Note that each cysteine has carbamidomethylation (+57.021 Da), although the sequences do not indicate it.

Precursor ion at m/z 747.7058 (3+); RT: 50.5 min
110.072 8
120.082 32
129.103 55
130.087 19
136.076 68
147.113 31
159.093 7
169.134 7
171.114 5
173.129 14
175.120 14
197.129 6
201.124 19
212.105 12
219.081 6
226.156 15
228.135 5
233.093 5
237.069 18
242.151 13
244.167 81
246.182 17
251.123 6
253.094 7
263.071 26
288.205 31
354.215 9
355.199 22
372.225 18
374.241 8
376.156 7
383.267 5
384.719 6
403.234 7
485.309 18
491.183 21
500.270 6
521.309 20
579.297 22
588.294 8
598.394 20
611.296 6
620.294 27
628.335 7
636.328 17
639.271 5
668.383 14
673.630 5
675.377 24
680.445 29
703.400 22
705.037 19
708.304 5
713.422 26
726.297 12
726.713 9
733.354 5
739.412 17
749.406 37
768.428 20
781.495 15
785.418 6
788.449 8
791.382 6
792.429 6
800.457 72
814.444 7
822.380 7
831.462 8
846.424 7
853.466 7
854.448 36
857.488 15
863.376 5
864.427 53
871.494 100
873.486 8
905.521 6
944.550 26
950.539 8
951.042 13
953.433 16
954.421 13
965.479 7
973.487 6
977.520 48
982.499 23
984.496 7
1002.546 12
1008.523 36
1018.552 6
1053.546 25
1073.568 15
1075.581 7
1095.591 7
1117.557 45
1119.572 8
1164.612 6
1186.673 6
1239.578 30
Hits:
* KMFTAGIDLM[Oxidation]DMASDILQPK [almost certain, 99%]
Modified residues: oxidation on M10 | Chemical formula: C97H161N23O31S3 | Error: +2.9 ppm | Protein's organism: Homo sapiens | Stretches of unproven order: K1-A5
Assigned peaks:
immonium F	120.082
y1-H2O	129.103
y1-NH3	130.087
y1	147.113
GI internal	171.114
y2-H2O	226.156
LQ internal	242.151
y2	244.167
M[Oxidation]D internal	263.071
y3-H2O	354.215
y3-NH3	355.199
y3	372.225
DLM[Oxidation] internal	376.156
y4	485.309
DLM[Oxidation]D internal	491.183
b5	579.297
y5	598.394
b11-H2O++	611.296
b11++	620.294
b6	636.328
y6	713.422
b7	749.406
y7	800.457
b8-H2O	846.424
b8	864.427
y8	871.494
b9	977.520
y9	1002.546
y10	1117.557
b11	1239.578

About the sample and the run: In terms of species, the sample is from Homo sapiens. Fragmentation was carried out by HCD.